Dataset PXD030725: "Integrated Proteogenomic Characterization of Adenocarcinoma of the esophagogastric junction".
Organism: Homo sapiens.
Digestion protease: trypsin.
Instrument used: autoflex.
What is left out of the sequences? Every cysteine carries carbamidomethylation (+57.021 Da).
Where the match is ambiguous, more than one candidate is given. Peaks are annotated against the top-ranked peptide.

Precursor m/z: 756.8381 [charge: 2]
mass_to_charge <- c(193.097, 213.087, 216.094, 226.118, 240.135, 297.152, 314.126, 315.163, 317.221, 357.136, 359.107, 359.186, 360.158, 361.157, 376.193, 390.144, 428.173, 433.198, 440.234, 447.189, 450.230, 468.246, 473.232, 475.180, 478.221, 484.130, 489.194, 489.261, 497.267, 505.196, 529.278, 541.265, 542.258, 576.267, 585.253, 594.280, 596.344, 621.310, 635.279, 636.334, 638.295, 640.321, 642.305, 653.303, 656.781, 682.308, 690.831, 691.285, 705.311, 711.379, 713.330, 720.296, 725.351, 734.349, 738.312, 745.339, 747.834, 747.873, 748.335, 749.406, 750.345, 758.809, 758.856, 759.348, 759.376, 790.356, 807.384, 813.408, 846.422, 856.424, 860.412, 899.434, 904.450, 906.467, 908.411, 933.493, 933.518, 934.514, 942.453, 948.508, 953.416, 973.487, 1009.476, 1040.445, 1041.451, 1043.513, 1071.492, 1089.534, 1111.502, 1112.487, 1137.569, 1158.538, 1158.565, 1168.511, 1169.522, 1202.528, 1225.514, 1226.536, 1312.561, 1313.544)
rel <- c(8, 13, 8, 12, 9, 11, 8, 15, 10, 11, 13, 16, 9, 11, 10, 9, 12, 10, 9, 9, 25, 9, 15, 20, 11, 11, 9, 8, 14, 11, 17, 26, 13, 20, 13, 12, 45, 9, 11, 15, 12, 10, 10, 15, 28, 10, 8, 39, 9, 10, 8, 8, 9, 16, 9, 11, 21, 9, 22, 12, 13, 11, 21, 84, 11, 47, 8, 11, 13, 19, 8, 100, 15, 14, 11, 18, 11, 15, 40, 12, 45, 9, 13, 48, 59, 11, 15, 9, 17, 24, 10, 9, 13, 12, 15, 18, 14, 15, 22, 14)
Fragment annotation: [(576.267, "y4"), (691.285, "y5 +D"), (790.356, "y6 +V"), (953.416, "y7 +Y"), (1040.445, "y8 +S"), (1111.502, "y9 +A"), (1168.511, "y10 +G"), (1225.514, "y11 +G"), (1312.561, "y12 +S"), (656.781, "y12^2"), (713.330, "y13^2 +L"), (473.232, "b6"), (542.258, "b7-18"), (705.311, "b8-18"), (747.834, "parent-18^2"), (748.335, "parent-17^2"), (315.163, "int(LSGG)"), (1041.451, "y8 isotope"), (1169.522, "y10 isotope")]
Candidate sequences:
* SLSGGASYVDFLCH (99%)
Mods: only the fixed ones; Theoretical neutral mass: 1511.6715 Da; Mass error: -6.5 ppm; Matched intensity: 28%; Cleavages seen: 10 of 13; From protein: Protein transport protein Sec24C (SEC24C, P53992); Organism: Homo sapiens; Measured neutral mass: 1511.662 Da; Peptide ends: one end was not made by the enzyme